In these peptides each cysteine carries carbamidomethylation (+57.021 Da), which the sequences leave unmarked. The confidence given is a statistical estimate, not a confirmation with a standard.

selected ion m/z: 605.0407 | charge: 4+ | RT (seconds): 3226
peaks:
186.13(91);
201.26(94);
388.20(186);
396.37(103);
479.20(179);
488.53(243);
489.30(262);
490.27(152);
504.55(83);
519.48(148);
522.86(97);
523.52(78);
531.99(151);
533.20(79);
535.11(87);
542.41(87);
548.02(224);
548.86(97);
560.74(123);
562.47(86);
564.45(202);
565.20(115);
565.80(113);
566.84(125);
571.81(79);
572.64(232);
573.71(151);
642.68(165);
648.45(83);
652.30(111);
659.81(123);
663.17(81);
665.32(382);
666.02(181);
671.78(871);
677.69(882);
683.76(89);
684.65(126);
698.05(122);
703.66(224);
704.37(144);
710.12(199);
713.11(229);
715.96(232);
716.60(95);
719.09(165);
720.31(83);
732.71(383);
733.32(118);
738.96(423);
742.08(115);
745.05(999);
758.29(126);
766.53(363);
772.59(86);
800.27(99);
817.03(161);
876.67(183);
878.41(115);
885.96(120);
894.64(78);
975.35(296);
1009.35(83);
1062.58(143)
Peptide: GKSDPYHTTTGPLSPSKDCGSPK (0.99)
Formula: C102H161N29O37S
Share of listed intensity explained: 36%
Bond coverage: 10 of 22
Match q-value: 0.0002
Species: Bos taurus
Matched peaks:
  186.13 b2+
  388.20 y4+ or b4+
  396.37 y7++
  548.02 y5+
  548.86 y5+ isotope
  663.17 y6+
  665.32 y13++
  677.69 y19+++ or b19+++
  715.96 y14++ or y20+++
  745.05 y21+++
  766.53 y15++
  817.03 y16++
  878.41 y8+
  975.35 y9+
  1062.58 y10+

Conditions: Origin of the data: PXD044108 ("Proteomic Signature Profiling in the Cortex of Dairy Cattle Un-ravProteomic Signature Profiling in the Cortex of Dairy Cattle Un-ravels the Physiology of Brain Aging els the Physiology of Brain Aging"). Organism(s): Bos taurus. Digest: trypsin. Acquired on LTQ Orbitrap with CID. MS2 resolution: low (0.5 m/z tolerance).